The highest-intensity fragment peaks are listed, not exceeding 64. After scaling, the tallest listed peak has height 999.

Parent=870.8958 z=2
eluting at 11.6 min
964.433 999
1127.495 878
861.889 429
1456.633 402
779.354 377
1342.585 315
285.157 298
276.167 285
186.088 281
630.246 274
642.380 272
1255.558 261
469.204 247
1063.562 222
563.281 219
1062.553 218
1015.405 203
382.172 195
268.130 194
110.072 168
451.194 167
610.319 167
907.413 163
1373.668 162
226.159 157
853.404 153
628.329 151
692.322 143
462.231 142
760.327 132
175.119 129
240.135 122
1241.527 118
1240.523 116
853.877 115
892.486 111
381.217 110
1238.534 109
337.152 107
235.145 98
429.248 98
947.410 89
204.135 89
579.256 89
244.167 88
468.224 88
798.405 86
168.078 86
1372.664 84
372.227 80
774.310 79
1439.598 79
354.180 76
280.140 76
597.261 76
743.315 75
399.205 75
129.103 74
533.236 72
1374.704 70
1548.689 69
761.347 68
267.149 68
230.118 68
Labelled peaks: 175.119 [y1], 276.167 [y2], 462.231 [y4], 563.281 [y5], 692.322 [y6], 779.354 [y7], 907.413 [y8], 964.433 [y9], 1127.495 [y10], 1255.558 [y11], 1342.585 [y12], 1456.633 [y13], 186.088 [b2], 285.157 [b3], 761.347 [y7-H2O], 947.410 [y9-NH3], 1238.534 [y11-NH3], 1439.598 [y13-NH3], 168.078 [b2-H2O], 267.149 [b3-H2O], 268.130 [b3-NH3], 382.172 [b4-NH3], 468.224 [b5-H2O], 469.204 [b5-NH3], 597.261 [b6-NH3], 760.327 [b7-NH3], 861.889 [parent-H2O++]
Call: QGVNSQYGQSETGETR (0.99)
Formula: C69H109N23O30
Calculated mass: 1739.7711 Da
Error: +3.4 ppm
Protein match: Repetin (RPTN, A0A3Q1M4I0)
Taxon: Bos taurus

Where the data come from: Origin (species): Bos taurus. Recorded for this sample: strain: Holstein; material: rumen epithelium. Proteolysis: trypsin. MS instrument: Q Exactive HF | fragmentation: HCD.